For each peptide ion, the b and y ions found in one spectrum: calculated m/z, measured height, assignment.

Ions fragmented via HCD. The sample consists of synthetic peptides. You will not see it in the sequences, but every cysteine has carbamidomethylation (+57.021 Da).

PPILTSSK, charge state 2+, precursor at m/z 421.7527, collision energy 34
147.113	62	y1
195.113	50	b2
308.197	77	b3
421.281	100	b4

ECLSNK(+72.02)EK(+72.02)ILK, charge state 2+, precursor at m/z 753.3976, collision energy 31
147.113	96	y1
260.197	79	y2
373.281	11	y3
508.803	6	y7++
567.261	7	b8++
573.397	24	y4
623.803	19	b9++
688.876	4	y10++
702.440	47	y5
902.556	17	y6
933.398	5	b7
1016.599	30	y7
1103.631	100	y8
1216.715	17	y9

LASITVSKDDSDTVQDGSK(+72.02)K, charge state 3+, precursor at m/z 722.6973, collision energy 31
147.113	4	y1
185.128	2	b2
246.145	1	y4++
272.160	59	b3
347.229	2	y2
385.245	41	b4
417.222	1	y7++
434.261	3	y3
458.261	3	b9++
467.746	1	y8++
515.774	1	b10++
525.259	1	y9++
585.361	1	b6
672.393	2	b7
734.368	1	y6
747.850	38	y13++
891.424	100	y16++
934.484	2	y8
947.966	96	y17++
991.482	1	y18++
1232.600	1	b12

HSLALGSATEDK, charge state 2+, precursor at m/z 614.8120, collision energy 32
147.113	27	y1
225.098	100	b2
262.140	42	y2
290.166	19	b6++
333.682	1	b7++
338.182	16	b3
369.201	1	b8++
391.182	15	y3
409.219	24	b4
419.725	1	b9++
446.225	1	y9++
484.246	1	b10++
492.230	18	y4
522.303	16	b5
563.267	9	y5
579.325	5	b6
650.299	10	y6
666.357	6	b7
707.321	32	y7
737.394	10	b8
820.405	34	y8
838.442	5	b9
891.442	30	y9
967.484	6	b10
1004.526	47	y10
1082.511	5	b11
1091.558	46	y11

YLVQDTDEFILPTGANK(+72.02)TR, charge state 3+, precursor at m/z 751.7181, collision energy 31
175.119	8	y1
276.167	2	y2
277.155	9	b2
376.223	2	b3
410.220	1	y7++
458.746	31	y8++
476.283	4	y3
504.282	1	b4
515.288	7	y9++
590.326	2	y4
619.309	3	b5
661.363	4	y5
718.384	19	y6
819.432	17	y7
835.383	1	b7
916.485	100	y8
939.466	1	y16++
964.426	11	b8
1029.569	12	y9
1111.494	11	b9
1142.653	1	y10
1224.578	5	b10
1289.721	1	y11
1337.662	1	b11

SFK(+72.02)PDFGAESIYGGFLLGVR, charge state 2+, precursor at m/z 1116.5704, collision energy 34
175.119	49	y1
235.108	17	b2
331.209	20	y3
435.224	59	b3
444.293	8	y4
557.377	7	y5
761.467	9	y7
818.488	37	y8
838.386	12	b15++
899.462	8	y17++
981.552	69	y9
1094.636	26	y10
1181.668	56	y11
1310.710	38	y12
1381.747	19	y13
1438.769	56	y14
1585.837	43	y15
1700.864	10	y16
1797.917	100	y17

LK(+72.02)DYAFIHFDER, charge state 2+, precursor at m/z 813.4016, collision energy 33
175.119	22	y1
304.162	87	y2
314.207	31	b2
408.704	1	y6++
419.188	12	y3
429.234	47	b3
482.238	2	y7++
517.756	2	y8++
566.257	22	y4
592.298	4	b4
599.288	6	y9++
656.801	3	y10++
663.335	5	b5
703.316	67	y5
756.859	8	y11++
810.403	5	b6
816.400	39	y6
923.487	2	b7
963.468	59	y7
1034.505	51	y8
1060.546	5	b8
1197.569	45	y9
1312.596	100	y10
1322.642	7	b10
1451.684	1	b11
1512.712	5	y11

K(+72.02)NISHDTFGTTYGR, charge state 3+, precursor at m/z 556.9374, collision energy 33
175.119	45	y1
232.140	12	y2
258.145	12	b4++
315.166	61	b2
326.674	12	b5++
384.188	36	b6++
395.204	34	y3
428.250	8	b3
434.712	18	b7++
496.251	39	y4
508.246	5	b8++
515.282	26	b4
577.765	11	y10++
587.280	4	b10++
597.299	30	y5
621.281	15	y11++
652.341	4	b5
654.321	100	y6
677.823	6	y12++
734.844	8	y13++
767.368	18	b6
801.389	50	y7
868.416	20	b7
902.437	40	y8
1015.484	8	b8
1017.464	36	y9
1072.506	4	b9
1154.522	6	y10
1241.555	13	y11

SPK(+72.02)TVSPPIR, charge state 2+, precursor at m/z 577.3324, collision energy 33
175.119	16	y1
185.092	10	b2
288.203	3	y2
385.208	38	b3
385.256	3	y3
482.309	40	y4
485.290	5	y8++
486.256	12	b4
533.816	40	y9++
569.341	53	y5
585.324	4	b5
668.409	51	y6
672.356	2	b6
769.457	100	y7
969.573	38	y8
979.546	1	b9
1066.625	1	y9